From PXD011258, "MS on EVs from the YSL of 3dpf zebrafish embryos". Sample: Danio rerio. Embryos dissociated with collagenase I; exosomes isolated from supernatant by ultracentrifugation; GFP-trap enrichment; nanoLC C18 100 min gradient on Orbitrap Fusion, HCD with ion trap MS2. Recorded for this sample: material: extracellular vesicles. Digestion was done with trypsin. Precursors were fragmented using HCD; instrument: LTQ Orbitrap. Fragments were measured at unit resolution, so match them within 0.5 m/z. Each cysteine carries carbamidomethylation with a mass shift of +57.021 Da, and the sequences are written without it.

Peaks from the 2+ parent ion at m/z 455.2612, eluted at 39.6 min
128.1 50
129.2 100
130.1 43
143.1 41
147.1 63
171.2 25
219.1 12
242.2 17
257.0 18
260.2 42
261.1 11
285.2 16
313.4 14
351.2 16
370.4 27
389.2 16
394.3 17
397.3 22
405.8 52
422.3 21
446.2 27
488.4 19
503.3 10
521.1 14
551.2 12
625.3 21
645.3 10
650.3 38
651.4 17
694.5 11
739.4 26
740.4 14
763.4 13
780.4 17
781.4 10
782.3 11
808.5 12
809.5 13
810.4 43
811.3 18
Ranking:
1. VANHVELK | 0.99
Mods: none | Monoisotopic mass: 908.5080 Da | Matched intensity: 71% | Bonds covered: 7 of 7 | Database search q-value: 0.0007 | Protein's organism: Danio rerio | Cleavage: one end was not made by the enzyme
Peak identities: y1-H2O at 129.2; a2 at 143.1; y1 at 147.1; b2 at 171.2; y2-H2O at 242.2; y2 at 260.2; b3 at 285.2; y5^2 at 313.4; y6^2 at 370.4; y3 at 389.2; y7^2 at 405.8; b4 at 422.3; prec-H2O^2 at 446.2; y4 at 488.4; b5-H2O at 503.3; b5 at 521.1; y5 at 625.3; b6 at 650.3; b6 iso1 at 651.4; y6 at 739.4; y6 iso1 at 740.4; b7 at 763.4; y7 at 810.4; y7 iso1 at 811.3